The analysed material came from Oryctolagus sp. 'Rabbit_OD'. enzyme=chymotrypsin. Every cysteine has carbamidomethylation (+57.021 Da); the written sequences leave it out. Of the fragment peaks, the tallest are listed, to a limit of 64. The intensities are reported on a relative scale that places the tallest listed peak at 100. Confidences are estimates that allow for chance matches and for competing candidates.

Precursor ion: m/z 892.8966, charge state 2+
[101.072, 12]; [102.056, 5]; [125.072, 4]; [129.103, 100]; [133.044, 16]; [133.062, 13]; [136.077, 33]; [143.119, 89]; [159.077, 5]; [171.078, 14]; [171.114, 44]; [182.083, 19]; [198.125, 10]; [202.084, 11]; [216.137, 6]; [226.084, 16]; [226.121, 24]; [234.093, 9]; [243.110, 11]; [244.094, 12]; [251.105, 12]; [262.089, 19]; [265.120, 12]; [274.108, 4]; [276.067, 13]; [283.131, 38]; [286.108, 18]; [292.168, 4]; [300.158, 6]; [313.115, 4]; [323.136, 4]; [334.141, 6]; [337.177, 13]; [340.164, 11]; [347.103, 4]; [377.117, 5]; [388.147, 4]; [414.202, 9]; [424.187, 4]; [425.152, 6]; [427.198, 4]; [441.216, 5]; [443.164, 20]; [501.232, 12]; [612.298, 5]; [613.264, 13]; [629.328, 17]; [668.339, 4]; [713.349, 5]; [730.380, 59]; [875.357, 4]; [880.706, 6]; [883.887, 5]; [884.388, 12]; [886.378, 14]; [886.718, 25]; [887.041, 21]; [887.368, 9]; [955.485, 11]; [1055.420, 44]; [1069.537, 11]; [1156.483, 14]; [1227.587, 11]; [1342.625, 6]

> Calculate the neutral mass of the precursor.
Using (m/z − 1.00728) × 2, the mass is 1783.779 Da.

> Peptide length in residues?
Number of residues: 16.

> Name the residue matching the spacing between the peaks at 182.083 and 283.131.
The gap comes to 101.048. The residue that fits is threonine (T), residue mass 101.048.

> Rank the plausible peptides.
GIENSKTPQNSADCTY (almost certain, 99%)

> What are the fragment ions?
101.072  Imm-Q
102.056  Imm-E
133.044  Imm-C(cam)
136.077  Imm-Y
143.119  a2
159.077  internal SA
171.114  b2
182.083  y1
198.125  internal PQ-CO
202.084  internal NS
216.137  internal SK
226.084  internal EN-H2O
226.121  internal PQ
234.093  internal CT-CO
243.110  internal QN
244.094  internal EN
262.089  internal CT
265.120  y2-H2O
274.108  internal SAD
276.067  internal DC
283.131  y2
300.158  b3
340.164  internal PQN
347.103  internal ADC
377.117  internal DCT
388.147  internal NSAD
414.202  b4
425.152  y3-H2O
427.198  internal PQNS
441.216  internal TPQN
443.164  y3
501.232  b5
612.298  b6-NH3
613.264  internal PQNSAD
629.328  b6
713.349  b7-NH3
730.380  b7
883.887  precursor-H2O++
884.388  precursor-NH3++
955.485  b9
1055.420  y9
1069.537  b10
1156.483  y10
1342.625  b13

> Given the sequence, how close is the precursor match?
With a calculated m/z of 892.8914, the error comes to +5.8 ppm.